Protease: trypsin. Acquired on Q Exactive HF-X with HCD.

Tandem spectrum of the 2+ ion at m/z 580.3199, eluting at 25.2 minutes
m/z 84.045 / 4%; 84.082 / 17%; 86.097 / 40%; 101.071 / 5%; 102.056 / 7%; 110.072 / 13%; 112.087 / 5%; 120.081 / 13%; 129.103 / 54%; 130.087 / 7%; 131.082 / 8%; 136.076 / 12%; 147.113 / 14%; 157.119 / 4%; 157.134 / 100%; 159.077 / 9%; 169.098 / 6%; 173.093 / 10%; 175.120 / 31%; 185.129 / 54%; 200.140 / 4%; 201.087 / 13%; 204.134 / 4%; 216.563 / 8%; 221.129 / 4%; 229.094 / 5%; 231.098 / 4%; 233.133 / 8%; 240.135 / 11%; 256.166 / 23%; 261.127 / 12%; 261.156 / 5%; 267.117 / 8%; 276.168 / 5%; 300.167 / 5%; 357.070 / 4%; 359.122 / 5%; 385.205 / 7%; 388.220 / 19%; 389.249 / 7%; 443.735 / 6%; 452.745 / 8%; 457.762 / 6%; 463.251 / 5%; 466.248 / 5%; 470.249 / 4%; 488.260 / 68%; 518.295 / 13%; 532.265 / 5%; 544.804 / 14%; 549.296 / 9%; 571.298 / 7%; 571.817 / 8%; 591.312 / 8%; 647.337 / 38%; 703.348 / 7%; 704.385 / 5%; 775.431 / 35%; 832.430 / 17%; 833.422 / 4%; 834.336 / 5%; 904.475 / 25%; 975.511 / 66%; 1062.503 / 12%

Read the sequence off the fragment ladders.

Precursor record: m/z 580.3199 | charge 2+ | neutral mass 1158.625 Da.

For the y series, read from the C-terminus and start from water plus a proton (19.018):
y1 175.120: +156.102 = R
y2 276.168: +101.048 = T
y3 389.249: +113.081 = L/I
y4 518.295: +129.046 = E
y5 647.337: +129.042 = E
y6 775.431: +128.094 = K
y7 904.475: +129.044 = E
y8 975.511: +71.036 = A
Remaining mass between the last y ion and MH+: 184.12 = a gap that fits A + L/I (order open)

The b ions, taken from the N-terminus, build up from a proton (1.007):
b2 185.129: +184.122 = a gap that fits A + L/I (order open)
b3 256.166: +71.037 = A
b4 385.205: +129.039 = E

What the steps support is [gap 184.122]AEKEELTR; they leave the rest open. Leu and Ile weigh the same, so both are written L.

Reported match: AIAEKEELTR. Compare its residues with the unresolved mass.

AI accounts for the 184.122 gap (calc. 184.121).
Calculated mass 1158.624 Da; observed 1158.625 Da.

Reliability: 0.99
Peak labels: 175.12 y1; 276.17 y2; 389.25 y3; 518.30 y4; 647.34 y5; 775.43 y6; 388.22 y6²⁺; 904.48 y7; 452.75 y7²⁺; 975.51 y8; 488.26 y8²⁺; 544.80 y9²⁺; 185.13 b2; 256.17 b3; 385.21 b4; 443.74 y7-H2O²⁺; 157.13 a2; 173.09 int AE-CO; 201.09 int AE; 84.05 imm E-H2O; 84.08 imm K-NH3; 86.10 imm L/I; 102.06 imm E; 112.09 imm R-NH3